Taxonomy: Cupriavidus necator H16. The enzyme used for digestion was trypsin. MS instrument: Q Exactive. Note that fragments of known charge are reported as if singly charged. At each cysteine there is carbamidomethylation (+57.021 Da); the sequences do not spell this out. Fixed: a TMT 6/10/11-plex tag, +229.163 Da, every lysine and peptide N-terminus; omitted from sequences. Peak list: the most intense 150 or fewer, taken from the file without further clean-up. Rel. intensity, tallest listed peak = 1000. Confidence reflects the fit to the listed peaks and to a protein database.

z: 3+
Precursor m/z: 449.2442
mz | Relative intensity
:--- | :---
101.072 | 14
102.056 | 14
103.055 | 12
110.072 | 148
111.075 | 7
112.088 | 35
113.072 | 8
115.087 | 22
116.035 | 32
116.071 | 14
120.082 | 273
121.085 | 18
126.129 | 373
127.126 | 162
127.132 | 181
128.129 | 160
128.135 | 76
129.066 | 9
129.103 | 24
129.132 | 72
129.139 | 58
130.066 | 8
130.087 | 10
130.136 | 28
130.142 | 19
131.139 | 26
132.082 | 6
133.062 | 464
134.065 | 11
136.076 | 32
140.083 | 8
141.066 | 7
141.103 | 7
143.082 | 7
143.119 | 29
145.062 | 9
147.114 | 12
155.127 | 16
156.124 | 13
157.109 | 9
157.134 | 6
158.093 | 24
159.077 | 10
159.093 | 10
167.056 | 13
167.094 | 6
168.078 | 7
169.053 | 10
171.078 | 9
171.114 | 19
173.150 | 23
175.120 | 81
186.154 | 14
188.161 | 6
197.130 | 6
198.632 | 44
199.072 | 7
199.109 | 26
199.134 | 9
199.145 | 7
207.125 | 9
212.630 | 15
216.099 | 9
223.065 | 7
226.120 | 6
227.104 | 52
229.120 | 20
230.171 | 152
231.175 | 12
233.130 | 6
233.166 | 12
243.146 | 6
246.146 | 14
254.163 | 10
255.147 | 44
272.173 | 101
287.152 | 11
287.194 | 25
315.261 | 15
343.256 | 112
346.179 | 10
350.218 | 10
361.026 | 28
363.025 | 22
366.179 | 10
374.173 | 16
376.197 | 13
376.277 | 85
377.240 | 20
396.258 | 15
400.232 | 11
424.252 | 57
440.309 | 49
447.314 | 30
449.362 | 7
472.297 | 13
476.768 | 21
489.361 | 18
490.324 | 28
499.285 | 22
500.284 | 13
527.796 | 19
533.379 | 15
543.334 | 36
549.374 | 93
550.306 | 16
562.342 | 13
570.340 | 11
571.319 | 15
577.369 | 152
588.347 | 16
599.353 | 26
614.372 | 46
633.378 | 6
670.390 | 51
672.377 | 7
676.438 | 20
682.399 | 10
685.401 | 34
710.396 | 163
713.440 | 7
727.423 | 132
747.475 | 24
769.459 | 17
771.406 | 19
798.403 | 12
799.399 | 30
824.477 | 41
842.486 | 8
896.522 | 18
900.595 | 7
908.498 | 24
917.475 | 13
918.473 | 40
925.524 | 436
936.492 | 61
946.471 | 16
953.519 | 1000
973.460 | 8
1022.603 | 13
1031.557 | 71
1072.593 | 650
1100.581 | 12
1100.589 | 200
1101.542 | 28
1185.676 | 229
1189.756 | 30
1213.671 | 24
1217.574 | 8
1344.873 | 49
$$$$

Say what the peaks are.
  133.062 y1 +N
  246.146 y2 +L
  287.194 b1 +G
  424.252 b2 +H
  212.630 b2²⁺
  571.319 b3 +F
  727.423 b4 +R
  824.477 b5 +P
  953.519 b6 +E
  1100.581 b7 +F
  1213.671 b8 +L
  116.035 y1-NH3
  229.120 y2-NH3
  710.396 b4-NH3
  936.492 b6-NH3
  396.258 a2
  925.524 a6
  1072.593 a7
  1185.676 a8
  374.173 int(PEF)
  102.056 imm E
  110.072 imm H
  112.088 imm R-NH3
  120.082 imm F
  230.171 whole tag
  126.129 reporter
  127.126 reporter
  127.132 reporter
  128.129 reporter
  128.135 reporter
  129.132 reporter
  129.139 reporter
  130.136 reporter
  130.142 reporter
  131.139 reporter
  111.075 imm H iso1
  121.085 imm F iso1
  134.065 y1 iso1
  231.175 whole tag iso1

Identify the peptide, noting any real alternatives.
GHFRPEFLN
Certainty: 0.99

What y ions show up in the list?
y1 and y2.

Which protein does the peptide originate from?
ATP-dependent Clp protease ATP-binding subunit (clpC2, Q0K1F3), residues 779 to 787.

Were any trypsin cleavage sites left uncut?
Count: 0.

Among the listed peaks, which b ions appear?
b1, b2, b3, b4, b5, b6, b7 and b8.